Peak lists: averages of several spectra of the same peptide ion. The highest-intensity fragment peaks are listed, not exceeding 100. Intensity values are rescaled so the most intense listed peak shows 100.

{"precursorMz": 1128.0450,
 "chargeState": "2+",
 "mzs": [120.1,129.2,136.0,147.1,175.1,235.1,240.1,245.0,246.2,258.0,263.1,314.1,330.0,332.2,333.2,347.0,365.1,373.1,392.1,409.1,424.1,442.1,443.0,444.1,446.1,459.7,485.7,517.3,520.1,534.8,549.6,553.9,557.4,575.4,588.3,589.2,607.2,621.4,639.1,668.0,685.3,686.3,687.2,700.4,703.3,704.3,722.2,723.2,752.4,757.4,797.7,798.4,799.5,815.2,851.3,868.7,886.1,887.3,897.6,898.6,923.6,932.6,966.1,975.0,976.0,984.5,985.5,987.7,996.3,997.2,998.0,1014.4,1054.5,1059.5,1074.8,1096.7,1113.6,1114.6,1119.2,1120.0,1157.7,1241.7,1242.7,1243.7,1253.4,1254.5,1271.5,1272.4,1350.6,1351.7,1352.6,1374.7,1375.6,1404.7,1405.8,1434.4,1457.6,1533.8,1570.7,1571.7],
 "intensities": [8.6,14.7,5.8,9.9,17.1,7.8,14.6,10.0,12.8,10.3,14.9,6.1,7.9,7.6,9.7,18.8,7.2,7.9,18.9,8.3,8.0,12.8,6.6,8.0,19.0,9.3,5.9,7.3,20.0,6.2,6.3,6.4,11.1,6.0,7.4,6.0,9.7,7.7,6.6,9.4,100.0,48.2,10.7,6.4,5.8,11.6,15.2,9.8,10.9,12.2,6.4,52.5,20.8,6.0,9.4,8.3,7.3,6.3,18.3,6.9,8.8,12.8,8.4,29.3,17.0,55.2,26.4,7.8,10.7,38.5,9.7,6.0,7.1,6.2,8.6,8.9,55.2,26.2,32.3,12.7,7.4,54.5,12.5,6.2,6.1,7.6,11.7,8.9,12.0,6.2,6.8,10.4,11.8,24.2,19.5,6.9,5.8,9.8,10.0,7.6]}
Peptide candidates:
1) FDEQSDEYKESVLPAAVTAR: 0.99
Modified residues: none
Calculated mass: 2254.0754 Da
Protein match: Transketolase, chloroplastic (Q7SIC9)
What each peak is: imm Y = 136.0 | y1 = 175.1 | a2 = 235.1 | b2-H2O = 245.0 | y2 = 246.2 | b2 = 263.1 | y3-NH3 = 330.0 | y3 = 347.0 | b3 = 392.1 | y4 = 446.1 | y5 = 517.3 | b4 = 520.1 | y11 2+ = 557.4 | y6 = 588.3 | b5 = 607.2 | y12 2+ = 621.4 | y7 = 685.3 | y7 iso1 = 686.3 | b6-H2O = 704.3 | b6 = 722.2 | y8 = 798.4 | y8 iso1 = 799.5 | b7 = 851.3 | y9 = 897.6 | y9 iso1 = 898.6 | y17 2+ = 932.6 | y10 = 984.5 | y10 iso1 = 985.5 | b8-H2O = 996.3 | y18 2+ or b8-NH3 = 997.2 | b8 = 1014.4 | y19 2+ = 1054.5 | y11 = 1113.6 | y11 iso1 = 1114.6 | parent-H2O 2+ = 1119.2 | y12 = 1241.7 | y12 iso1 = 1242.7 | b10-H2O = 1253.4 | b10-NH3 = 1254.5 | b10 = 1271.5 | b10 iso1 = 1272.4 | y13 = 1404.7 | y13 iso1 = 1405.8 | b12 = 1457.6 | y14 = 1533.8 | b13 = 1570.7 | b13 iso1 = 1571.7

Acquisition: Organism of origin: Zea mays. Ions fragmented via HCD. Expect fragment mass errors of up to 0.5 m/z.